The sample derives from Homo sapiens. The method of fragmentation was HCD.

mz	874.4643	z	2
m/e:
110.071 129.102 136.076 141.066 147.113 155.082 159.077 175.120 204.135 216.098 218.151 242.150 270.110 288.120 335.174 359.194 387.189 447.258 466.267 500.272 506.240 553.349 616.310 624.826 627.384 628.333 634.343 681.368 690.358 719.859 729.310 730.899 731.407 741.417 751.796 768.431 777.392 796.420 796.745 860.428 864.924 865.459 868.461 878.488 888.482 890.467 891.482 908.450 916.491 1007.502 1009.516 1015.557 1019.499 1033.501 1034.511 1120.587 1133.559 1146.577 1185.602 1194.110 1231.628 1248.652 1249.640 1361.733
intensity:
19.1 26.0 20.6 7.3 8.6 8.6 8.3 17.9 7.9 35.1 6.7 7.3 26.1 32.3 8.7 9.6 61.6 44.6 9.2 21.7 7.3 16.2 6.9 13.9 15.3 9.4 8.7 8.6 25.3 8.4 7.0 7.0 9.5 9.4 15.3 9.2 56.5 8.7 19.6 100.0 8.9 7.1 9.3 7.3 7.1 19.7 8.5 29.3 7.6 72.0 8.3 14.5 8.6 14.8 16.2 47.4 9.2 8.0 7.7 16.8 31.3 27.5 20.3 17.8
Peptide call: GTEVIQLFPEKGNMGK - strong
PTMs: none
Chemical formula: C77H126N20O24S
Calculated mass: 1746.8975 Da
Mass error: +9.5 ppm
Explained intensity: 52%
Species: Homo sapiens
Neutral mass: 1746.914 Da
Fragment annotation: y1 +K (147.113) | y2 +G (204.135) | y3 +M (335.174) | y5 +GN (506.240) | y6 +K (634.343) | y8 +PE (860.428) | y9 +F (1007.502) | y10 +L (1120.587) | y11 +Q (1248.652) | y11++ (624.826) | y12 +I (1361.733) | y12++ (681.368) | y13++ +V (730.899) | b2 +GT (159.077) | b3 +E (288.120) | b4 +V (387.189) | b5 +I (500.272) | b6 +Q (628.333) | b7 +L (741.417) | b8 +F (888.482) | y1-H2O (129.102) | y11-NH3 (1231.628) | y11-NH3++ (616.310) | b2-H2O (141.066) | b3-H2O (270.110) | a4 (359.194) | prec-H2O++ (865.459) | IQ internal (242.150)